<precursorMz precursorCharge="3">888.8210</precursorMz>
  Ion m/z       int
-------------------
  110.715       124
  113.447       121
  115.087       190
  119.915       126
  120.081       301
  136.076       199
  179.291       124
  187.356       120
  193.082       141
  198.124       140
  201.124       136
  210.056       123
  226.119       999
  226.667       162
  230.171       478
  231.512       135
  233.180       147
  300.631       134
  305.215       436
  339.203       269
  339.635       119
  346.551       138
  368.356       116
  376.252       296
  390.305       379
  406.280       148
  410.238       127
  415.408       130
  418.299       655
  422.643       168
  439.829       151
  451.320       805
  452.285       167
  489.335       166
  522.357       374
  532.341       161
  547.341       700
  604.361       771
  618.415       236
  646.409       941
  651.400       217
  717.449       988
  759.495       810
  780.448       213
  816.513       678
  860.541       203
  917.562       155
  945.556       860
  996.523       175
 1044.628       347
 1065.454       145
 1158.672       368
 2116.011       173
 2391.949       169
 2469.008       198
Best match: (tmtpro)-ALDLVEVNPQLATSEEEAK(tmtpro) (99%)
PTMs: a TMTpro tag on the N-terminus and a TMTpro tag on K19
Formula: C104[13C]14H196N24[15N]4O40
Theoretical neutral mass: 2663.4515 Da
Intensity explained: 42%
Cleavages seen: 13 of 18
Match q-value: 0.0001
Protein's organism: Homo sapiens
Specificity: one end was not made by the enzyme
Order taken from the database: P9-T13, S14-E15
Fragment annotation: 305.215 [intact tag], 339.203 [int. PQL], 376.252 [b1], 410.238 [int. PQLA], 451.320 [y1], 489.335 [b2], 522.357 [y2], 604.361 [b3], 651.400 [y3], 717.449 [b4], 780.448 [y4], 816.513 [b5], 917.562 [a6], 945.556 [b6], 996.523 [y6], 1044.628 [b7], 1158.672 [b8]

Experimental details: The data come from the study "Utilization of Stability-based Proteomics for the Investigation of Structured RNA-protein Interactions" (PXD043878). Sample: Homo sapiens. Sample conditions: strain: LNCaP; material: nuclear lysate. The digest was prepared with trypsin. Spectra were acquired by HCD fragmentation; the instrument was Orbitrap Exploris 480.